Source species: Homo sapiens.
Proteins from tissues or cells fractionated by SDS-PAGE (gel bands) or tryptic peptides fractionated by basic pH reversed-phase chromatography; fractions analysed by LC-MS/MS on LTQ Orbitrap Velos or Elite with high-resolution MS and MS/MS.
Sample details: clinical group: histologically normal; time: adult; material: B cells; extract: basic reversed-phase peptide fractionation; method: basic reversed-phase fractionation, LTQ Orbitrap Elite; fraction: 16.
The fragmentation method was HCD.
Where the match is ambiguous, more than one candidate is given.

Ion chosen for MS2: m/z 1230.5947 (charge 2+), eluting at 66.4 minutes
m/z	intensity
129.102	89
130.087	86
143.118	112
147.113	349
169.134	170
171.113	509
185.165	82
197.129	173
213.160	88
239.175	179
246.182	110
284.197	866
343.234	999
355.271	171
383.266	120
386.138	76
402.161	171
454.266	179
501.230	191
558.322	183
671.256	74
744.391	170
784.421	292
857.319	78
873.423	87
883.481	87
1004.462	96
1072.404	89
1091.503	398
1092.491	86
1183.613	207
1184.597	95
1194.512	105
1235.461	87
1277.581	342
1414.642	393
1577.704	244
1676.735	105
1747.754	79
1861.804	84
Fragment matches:
y1 +K	147.113
y2 +V	246.182
y3 +P	343.234
y5 +SQ	558.322
y7 +GE	744.391
y8 +E	873.423
y9 +M	1004.462
y10 +S	1091.503
y11 +W	1277.581
y12 +H	1414.642
y13 +Y	1577.704
b2 +VA	171.113
b3 +L	284.197
b4 +V	383.266
b8	784.421
b9 +V	883.481
b11 +YH	1183.613
y1-H2O	129.102
y1-NH3	130.087
y4-NH3	454.266
a2	143.118
a4	355.271
internal PV-CO	169.134
internal LV-CO	185.165
internal PV	197.129
internal LV	213.160
internal TDNA	402.161
Putative IDs:
- VALVTDNAVYHWSMEGESQPVK 0.99
PTMs: none | Calculated monoisotopic mass: 2459.1791 Da | Explained intensity: 84% | Taxon: Homo sapiens | Observed mass: 2459.175 Da | Order taken from the database: V1-A2, T5-A8, G16-E17, S18-Q19